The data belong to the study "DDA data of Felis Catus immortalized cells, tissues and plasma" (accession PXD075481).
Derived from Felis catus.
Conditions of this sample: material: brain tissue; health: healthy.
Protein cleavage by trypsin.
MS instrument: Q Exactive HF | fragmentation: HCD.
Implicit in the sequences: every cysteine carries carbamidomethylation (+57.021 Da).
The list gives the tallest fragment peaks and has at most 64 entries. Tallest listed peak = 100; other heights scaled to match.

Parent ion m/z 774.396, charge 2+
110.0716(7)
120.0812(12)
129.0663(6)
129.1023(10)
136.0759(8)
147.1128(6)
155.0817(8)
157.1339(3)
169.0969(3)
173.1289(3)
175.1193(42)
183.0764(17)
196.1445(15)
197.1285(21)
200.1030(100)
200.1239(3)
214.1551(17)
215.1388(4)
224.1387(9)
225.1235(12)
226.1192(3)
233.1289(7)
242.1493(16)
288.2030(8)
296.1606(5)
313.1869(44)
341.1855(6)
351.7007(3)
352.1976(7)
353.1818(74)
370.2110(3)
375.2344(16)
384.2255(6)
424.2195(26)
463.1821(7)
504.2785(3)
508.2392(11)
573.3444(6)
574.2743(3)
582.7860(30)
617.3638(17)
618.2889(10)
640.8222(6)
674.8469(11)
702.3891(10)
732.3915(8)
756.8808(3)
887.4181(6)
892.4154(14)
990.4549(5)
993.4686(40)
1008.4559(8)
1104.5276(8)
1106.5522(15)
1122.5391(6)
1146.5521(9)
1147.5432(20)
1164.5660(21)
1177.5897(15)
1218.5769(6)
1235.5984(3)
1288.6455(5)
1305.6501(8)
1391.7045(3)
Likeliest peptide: AQLAPYSDELRER
Estimated confidence: firm, 98%
Elemental formula: C66H106N20O23
Share of listed intensity explained: 42%
Bonds covered: 6 of 12
Protein match: Apolipoprotein A-I (APOA1, A0ABI7YH13)
Protein positions: 234-246
Neutral mass: 1546.777 Da
Annotated peaks:
110.0716(7) [?]
120.0812(12) [?]
129.0663(6) [?]
129.1023(10) [?]
136.0759(8) [imm(Y)]
147.1128(6) [?]
155.0817(8) [?]
157.1339(3) [?]
169.0969(3) [internal AP]
173.1289(3) [?]
175.1193(42) [y1]
183.0764(17) [b2-NH3]
196.1445(15) [?]
197.1285(21) [?]
200.1030(100) [b2]
200.1239(3) [?]
214.1551(17) [?]
215.1388(4) [?]
224.1387(9) [?]
225.1235(12) [?]
226.1192(3) [?]
233.1289(7) [?]
242.1493(16) [?]
288.2030(8) [?]
296.1606(5) [b3-NH3]
313.1869(44) [b3]
341.1855(6) [?]
351.7007(3) [?]
352.1976(7) [?]
353.1818(74) [?]
370.2110(3) [?]
375.2344(16) [?]
384.2255(6) [b4]
424.2195(26) [?]
463.1821(7) [internal PYSD]
504.2785(3) [?]
508.2392(11) [?]
573.3444(6) [y4]
574.2743(3) [y9-NH3 2+]
582.7860(30) [y9 2+]
617.3638(17) [?]
618.2889(10) [?]
640.8222(6) [?]
674.8469(11) [y11 2+]
702.3891(10) [y5]
732.3915(8) [?]
756.8808(3) [?]
887.4181(6) [y7-NH3]
892.4154(14) [?]
990.4549(5) [?]
993.4686(40) [?]
1008.4559(8) [?]
1104.5276(8) [?]
1106.5522(15) [?]
1122.5391(6) [?]
1146.5521(9) [y9-H2O]
1147.5432(20) [y9-NH3]
1164.5660(21) [y9]
1177.5897(15) [?]
1218.5769(6) [y10-NH3]
1235.5984(3) [y10]
1288.6455(5) [?]
1305.6501(8) [?]
1391.7045(3) [?]
Further peaks fit a co-eluting peptide: QLQALTCDLESLR, charge 2, m/z 773.90; its peaks: b2 242.15, y2 288.20, b3 370.21, y3 375.23, y4 504.28, y5 617.36, y6 732.39, y7 892.42, y8 993.47, y9 1106.55, y10 1177.59, y11 1305.65